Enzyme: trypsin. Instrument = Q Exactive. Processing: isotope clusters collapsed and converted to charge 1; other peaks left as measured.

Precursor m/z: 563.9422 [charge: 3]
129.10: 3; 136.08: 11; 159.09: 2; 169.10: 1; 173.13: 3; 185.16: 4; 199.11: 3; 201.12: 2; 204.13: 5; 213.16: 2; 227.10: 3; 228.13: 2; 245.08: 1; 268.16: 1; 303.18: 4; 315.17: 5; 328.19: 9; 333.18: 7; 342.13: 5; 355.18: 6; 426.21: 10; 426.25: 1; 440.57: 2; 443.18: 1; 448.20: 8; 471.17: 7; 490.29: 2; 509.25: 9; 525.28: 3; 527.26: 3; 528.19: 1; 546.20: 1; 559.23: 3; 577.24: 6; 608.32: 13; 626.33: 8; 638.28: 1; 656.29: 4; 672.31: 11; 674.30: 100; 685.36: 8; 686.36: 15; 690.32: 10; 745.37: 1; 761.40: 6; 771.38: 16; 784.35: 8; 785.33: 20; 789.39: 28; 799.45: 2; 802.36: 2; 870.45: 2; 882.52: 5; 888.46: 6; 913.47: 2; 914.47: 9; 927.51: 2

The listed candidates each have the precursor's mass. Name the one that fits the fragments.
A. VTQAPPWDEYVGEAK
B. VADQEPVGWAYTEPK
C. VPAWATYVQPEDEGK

Choice C, VPAWATYVQPEDEGK. The counts of b and y ions that match are 1 for A, 0 for B and 11 for C.

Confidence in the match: 99%
Matched peaks:
y1-H2O	129.10
imm Y	136.08
imm W	159.09
internal PA	169.10
internal PE-CO	199.11
y2	204.13
internal PE	227.10
internal VQ	228.13
internal ED	245.08
b3	268.16
y3-H2O	315.17
y3	333.18
internal PED	342.13
internal PAW	355.18
internal PAWA	426.21
y4	448.20
internal PEDE	471.17
b5	525.28
internal PAWAT	527.26
internal PEDEG	528.19
y5-H2O	559.23
y5	577.24
b6-H2O	608.32
b6	626.33
y6-H2O	656.29
y6	674.30
internal PAWATY	690.32
a7	761.40
b7-H2O	771.38
y7-H2O	784.35
y7-NH3	785.33
b7	789.39
y7	802.36
b8-H2O	870.45
b8	888.46